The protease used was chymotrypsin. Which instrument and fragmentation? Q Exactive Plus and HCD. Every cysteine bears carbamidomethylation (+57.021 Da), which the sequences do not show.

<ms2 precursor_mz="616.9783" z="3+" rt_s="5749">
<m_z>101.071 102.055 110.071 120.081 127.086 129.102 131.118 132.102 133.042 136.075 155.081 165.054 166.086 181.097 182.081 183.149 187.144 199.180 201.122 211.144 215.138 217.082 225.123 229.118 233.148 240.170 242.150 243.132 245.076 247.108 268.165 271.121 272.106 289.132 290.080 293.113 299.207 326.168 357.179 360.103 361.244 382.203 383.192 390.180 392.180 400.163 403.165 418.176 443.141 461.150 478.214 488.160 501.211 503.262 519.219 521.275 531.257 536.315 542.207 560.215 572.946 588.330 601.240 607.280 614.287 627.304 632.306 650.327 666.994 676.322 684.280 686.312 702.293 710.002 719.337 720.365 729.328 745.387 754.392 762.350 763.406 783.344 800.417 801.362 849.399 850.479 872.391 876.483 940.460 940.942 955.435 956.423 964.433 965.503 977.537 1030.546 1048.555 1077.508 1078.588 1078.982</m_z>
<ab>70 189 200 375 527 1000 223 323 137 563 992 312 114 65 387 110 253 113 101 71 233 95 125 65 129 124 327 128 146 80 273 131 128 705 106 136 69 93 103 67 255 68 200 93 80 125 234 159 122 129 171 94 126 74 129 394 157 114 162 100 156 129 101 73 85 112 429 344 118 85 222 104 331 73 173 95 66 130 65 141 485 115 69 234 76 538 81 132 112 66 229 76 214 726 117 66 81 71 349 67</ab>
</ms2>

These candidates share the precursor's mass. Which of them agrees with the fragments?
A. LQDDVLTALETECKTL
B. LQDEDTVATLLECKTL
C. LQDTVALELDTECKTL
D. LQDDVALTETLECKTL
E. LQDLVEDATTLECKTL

B - LQDEDTVATLLECKTL. Matched b and y ions per candidate: 7 for A, 16 for B, 7 for C, 9 for D and 10 for E.

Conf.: confident, 99%
Peak identities: {"101.071": "immonium Q", "102.055": "immonium E", "132.102": "y1", "133.042": "immonium C(cam)", "215.138": "y2-H2O", "225.123": "b2-NH3", "233.148": "y2", "242.150": "b2", "357.179": "b3", "360.103": "internal-DED", "361.244": "y3", "382.203": "y6++", "390.180": "internal-CKT", "400.163": "internal-ECK-H2O", "403.165": "internal-LEC", "418.176": "internal-ECK", "461.150": "internal-DEDT", "488.160": "internal-QDED", "503.262": "y4-H2O", "519.219": "internal-ECKT", "521.275": "y4", "531.257": "internal-LECK", "601.240": "b5", "632.306": "y5-H2O", "650.327": "y5", "684.280": "b6-H2O", "702.293": "b6", "745.387": "y6-H2O", "763.406": "y6", "783.344": "b7-H2O", "801.362": "b7", "872.391": "b8", "876.483": "y7", "955.435": "b9-H2O", "956.423": "b9-NH3", "977.537": "y8", "1030.546": "y9-H2O", "1048.555": "y9"}
Looks chimeric with: GPLDSLNTRLF, 2+, precursor 616.83. Ions: b2 155.081, y1 166.086, b3 268.165, b4 383.192, y4 536.315, y7 850.479, y8 965.503, y9 1078.588